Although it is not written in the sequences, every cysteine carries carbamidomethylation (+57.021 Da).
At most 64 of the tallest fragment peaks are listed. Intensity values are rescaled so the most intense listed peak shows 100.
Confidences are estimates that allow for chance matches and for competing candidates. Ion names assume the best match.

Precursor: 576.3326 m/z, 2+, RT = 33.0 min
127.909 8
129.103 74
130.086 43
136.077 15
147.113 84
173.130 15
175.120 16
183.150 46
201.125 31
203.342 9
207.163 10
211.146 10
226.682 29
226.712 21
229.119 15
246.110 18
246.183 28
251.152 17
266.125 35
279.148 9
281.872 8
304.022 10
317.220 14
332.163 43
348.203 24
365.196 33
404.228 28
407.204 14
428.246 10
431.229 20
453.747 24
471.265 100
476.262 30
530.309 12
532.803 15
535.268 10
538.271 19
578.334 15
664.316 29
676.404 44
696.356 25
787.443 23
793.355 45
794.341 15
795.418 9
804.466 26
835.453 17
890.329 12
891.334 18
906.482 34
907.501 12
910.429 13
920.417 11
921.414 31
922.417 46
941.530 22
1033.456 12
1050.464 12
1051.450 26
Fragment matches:
147.113,y1 +K
246.183,y2 +V
317.220,y3 +A
676.404,y6 +VPY
804.466,y7 +Q
941.530,y8 +H
471.265,y8^2
211.146,b2 +PL
348.203,b3 +H
476.262,b4 +Q
835.453,b7 +VPY
906.482,b8 +A
453.747,b8^2
129.103,y1-H2O
130.086,y1-NH3
787.443,y7-NH3
183.150,a2
251.152,int(LH)
266.125,int(HQ)
332.163,int(PYA)
365.196,int(HQV)
431.229,int(VPYA)
136.077,immonium Y
Assignment: PLHQVPYAVK
Reliability: 0.98
Modified residues: none
Chemical formula: C55H86N14O13
Error: +0.7 ppm
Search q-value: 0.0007
Source protein: Nucleolar protein 6 (NOL6, Q9H6R4)
Residues: 140-149
Termini: one end was not made by the enzyme
Residues whose order the peaks leave open: P1-L2, V5-Y7

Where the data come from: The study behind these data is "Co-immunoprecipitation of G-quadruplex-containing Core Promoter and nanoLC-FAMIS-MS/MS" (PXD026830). Sample organism: Homo sapiens. Experimental condition: strain: HEK293T; material: nuclear extract; extract: pull-down with biotinylated G4-containing core promoter DNA; treatment: vehicle (DMSO). Peptides were generated by digestion with trypsin. Instrument used: Orbitrap Exploris 480. Fragmentation used: HCD.